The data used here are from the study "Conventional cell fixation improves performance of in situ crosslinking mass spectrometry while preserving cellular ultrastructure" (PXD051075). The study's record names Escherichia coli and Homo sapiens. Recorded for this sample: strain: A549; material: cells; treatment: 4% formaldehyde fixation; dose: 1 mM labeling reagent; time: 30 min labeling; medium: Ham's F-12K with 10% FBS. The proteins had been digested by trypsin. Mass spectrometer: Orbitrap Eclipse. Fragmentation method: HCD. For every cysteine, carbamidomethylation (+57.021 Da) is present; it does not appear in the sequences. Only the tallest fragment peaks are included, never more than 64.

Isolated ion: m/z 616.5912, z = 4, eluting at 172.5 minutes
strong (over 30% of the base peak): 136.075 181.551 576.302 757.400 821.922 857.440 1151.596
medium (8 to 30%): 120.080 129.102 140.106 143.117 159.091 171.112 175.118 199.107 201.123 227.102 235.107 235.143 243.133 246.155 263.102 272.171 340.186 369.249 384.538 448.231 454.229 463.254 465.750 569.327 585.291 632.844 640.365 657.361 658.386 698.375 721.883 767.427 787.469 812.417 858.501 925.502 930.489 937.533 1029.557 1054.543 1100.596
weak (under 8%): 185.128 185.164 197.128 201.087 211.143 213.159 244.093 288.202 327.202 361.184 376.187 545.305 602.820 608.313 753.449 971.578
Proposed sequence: GLPLKDALEYVIPELNIHCLR (very strong, 99%)
Calculated mass: 2462.3356 Da
Mass error: +0.1 ppm
Share of listed intensity explained: 39%
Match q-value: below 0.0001
From protein: Signal-induced proliferation-associated 1-like protein 3 (SIPA1L3, O60292)
Taxon: Homo sapiens
Observed mass: 2462.336 Da
Residues the ladder does not order: G1-L2, P3-E9
Fragment ions:
136.075 → imm Y
143.117 → a2
171.112 → b2
175.118 → y1
288.202 → y2
340.186 → internal-IPE
384.538 → y9 3+
448.231 → y3
454.229 → internal-PELN
463.254 → y7 2+
576.302 → y9 2+
585.291 → y4
632.844 → y10 2+
698.375 → y5
812.417 → y6
925.502 → y7
937.533 → b9
1054.543 → y8
1100.596 → b10
1151.596 → y9